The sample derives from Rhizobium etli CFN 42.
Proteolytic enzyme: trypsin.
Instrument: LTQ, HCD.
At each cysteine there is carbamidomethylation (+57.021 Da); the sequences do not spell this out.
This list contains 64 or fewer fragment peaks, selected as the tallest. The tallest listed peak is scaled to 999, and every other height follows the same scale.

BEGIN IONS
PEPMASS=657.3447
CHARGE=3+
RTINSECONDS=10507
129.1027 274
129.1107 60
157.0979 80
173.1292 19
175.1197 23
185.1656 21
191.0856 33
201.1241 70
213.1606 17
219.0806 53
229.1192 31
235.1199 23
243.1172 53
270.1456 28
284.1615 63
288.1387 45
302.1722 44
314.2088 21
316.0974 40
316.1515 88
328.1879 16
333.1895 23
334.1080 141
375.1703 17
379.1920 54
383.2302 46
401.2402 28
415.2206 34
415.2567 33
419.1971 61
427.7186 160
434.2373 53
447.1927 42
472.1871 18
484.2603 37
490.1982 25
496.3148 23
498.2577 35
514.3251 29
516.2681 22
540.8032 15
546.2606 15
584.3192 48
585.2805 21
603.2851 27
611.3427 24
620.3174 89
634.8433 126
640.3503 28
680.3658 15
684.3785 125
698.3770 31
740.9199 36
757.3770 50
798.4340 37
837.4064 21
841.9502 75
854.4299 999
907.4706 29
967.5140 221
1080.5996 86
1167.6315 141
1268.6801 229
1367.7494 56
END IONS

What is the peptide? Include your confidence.
- GVMSDIVTSLLPHWTGTR [99%]

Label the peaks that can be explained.
854.4299 y7
129.1027 a2
1268.6801 y11
967.5140 y8
427.7186 y7++
334.1080 internal MSD
1167.6315 y10
634.8433 y11++
684.3785 y12++
620.3174 y5
316.1515 internal SDI
1080.5996 y9
157.0979 b2
841.9502 y15++
201.1241 internal VT
284.1615 internal TSL-H2O
1367.7494 y12
379.1920 y6++
434.2373 y4
219.0806 internal MS
757.3770 y6
584.3192 y10++
288.1387 b3
302.1722 internal TSL
447.1927 internal MSDI
316.0974 internal MSD-H2O
484.2603 y8++
798.4340 y14++
740.9199 y13++
415.2206 internal SDIV
415.2567 internal TSLL
191.0856 internal MS-CO
229.1192 internal DI
907.4706 y16++
401.2402 internal IVTS
603.2851 b6
490.1982 b5
333.1895 y3
175.1197 y1
235.1199 internal PH
185.1656 internal IV-CO
314.2088 internal IVT
837.4064 y7-NH3
173.1292 internal VT-CO
472.1871 b5-H2O
375.1703 b4
213.1606 internal IV
328.1879 internal DIV
540.8032 y9++

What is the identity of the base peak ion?
Ion y7 is the peak at m/z 854.4299: the last 7 residues (PHWTGTR), charge 1+.

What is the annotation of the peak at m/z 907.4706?
The identity of the m/z 907.4706 peak is y16++: the last 16 residues (MSDIVTSLLPHWTGTR), charge 2+.

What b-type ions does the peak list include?
b2, b3, b4, b5 and b6.